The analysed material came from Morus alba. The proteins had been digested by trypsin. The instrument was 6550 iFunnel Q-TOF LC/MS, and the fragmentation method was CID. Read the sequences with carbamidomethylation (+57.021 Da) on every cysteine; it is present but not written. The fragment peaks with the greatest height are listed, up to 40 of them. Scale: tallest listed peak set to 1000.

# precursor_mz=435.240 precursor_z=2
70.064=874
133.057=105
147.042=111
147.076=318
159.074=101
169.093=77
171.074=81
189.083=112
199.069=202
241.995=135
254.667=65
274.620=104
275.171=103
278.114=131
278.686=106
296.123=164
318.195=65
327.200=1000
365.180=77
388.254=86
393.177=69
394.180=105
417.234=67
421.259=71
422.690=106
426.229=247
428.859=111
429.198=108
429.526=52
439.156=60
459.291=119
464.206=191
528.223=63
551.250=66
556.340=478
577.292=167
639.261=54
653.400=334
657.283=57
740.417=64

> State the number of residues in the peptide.
Length: 8 residues.

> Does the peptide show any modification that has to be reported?
The answer is no.

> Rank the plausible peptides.
ESPPALKQ
Chance of being right: 99%

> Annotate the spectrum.
70.06 → Imm-P
147.08 → y1
199.07 → b2-H2O
275.17 → y2
296.12 → b3-H2O
327.20 → y6^2+
388.25 → y3
393.18 → b4-H2O
426.23 → prec-H2O^2+
459.29 → y4
464.21 → b5-H2O
556.34 → y5
577.29 → b6-H2O
653.40 → y6
740.42 → y7

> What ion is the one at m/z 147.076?
The ion observed at m/z 147.076 is y1. It represents the last residue (Q), charge 1+.

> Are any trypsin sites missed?
No cut occurred after K7, so the count is 1.

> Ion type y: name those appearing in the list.
y1, y2, y3, y4, y5, y6 and y7.

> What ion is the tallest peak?
The peak at m/z 327.200 is assigned to y6^2+, which represents the last 6 residues (PPALKQ), charge 2+.